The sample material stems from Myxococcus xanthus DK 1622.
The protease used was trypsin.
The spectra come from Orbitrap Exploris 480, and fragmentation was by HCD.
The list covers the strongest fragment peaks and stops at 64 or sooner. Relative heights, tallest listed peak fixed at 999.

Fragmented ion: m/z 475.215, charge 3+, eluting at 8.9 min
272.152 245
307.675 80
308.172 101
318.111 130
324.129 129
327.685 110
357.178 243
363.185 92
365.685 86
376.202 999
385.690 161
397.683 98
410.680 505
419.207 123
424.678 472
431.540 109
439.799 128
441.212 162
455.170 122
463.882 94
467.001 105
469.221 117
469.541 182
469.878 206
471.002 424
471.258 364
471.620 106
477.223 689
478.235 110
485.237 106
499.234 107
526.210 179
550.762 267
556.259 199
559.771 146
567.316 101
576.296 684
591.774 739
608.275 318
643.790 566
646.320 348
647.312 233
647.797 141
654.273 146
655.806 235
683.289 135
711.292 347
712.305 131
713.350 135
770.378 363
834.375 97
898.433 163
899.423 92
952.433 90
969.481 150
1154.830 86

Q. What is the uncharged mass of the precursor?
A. 1422.623 Da; that is (m/z − 1.00728) times 3.

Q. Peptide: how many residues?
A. The peptide has 13 residues.

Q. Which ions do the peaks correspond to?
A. y3 at 363.185, y4 at 477.223, y5 at 576.296, y6 at 713.350, y6^2+ at 357.178, y7 at 770.378, y7^2+ at 385.690, y8 at 898.433, y9 at 969.481, y9^2+ at 485.237, y10^2+ at 550.762, y11^2+ at 608.275, y12^2+ at 643.790, b3 at 324.129, b4 at 455.170, b5 at 526.210, b6 at 654.273, b7 at 711.292, b8^2+ at 424.678, y8-NH3^2+ at 441.212, y9-NH3 at 952.433, precursor-NH3^3+ at 469.541, internal ADM at 318.111, precursor-NH3^3+ 13C at 469.878

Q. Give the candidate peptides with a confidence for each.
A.
1) HADMAQGHVNMGR (confidence 99%)

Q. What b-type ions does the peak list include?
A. b3, b4, b5, b6, b7 and b8.